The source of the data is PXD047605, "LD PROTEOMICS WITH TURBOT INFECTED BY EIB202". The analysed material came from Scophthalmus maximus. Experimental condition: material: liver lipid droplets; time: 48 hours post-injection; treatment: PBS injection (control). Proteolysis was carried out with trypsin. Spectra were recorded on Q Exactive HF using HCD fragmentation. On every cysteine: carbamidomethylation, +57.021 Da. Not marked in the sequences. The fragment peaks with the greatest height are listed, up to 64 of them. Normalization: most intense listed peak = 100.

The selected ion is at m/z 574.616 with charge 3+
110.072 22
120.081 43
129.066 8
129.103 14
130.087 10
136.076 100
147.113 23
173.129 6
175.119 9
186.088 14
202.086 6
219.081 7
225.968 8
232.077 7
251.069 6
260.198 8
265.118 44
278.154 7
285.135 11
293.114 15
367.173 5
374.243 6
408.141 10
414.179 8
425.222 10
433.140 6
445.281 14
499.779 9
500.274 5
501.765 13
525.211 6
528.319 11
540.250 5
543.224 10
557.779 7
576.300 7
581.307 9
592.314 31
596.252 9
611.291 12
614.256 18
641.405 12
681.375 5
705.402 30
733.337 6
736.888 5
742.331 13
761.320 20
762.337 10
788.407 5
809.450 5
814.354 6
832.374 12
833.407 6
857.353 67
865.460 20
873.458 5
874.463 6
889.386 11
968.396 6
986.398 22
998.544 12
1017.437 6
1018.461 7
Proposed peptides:
#1 EFHEAFAGQIM[Oxidation]ANLK (0.99)
Calculated monoisotopic mass: 1720.8243 Da
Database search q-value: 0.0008
Measured neutral mass: 1720.826 Da
Order not fixed by the main ion series: E1-H3
Peak assignments:
mz,ion
110.072,immonium H
120.081,immonium F
129.103,y1-H2O
130.087,y1-NH3
147.113,y1
260.198,y2
374.243,y3
414.179,b3
445.281,y4
525.211,b4-H2O
528.319,y5-CH4SO
543.224,b4
592.314,y5
596.252,b5-H2O
614.256,b5
705.402,y6
733.337,a6
761.320,b6
814.354,b7-H2O
832.374,b7
873.458,y8-NH3
874.463,y8-NH3 M+1
889.386,b8
1017.437,b9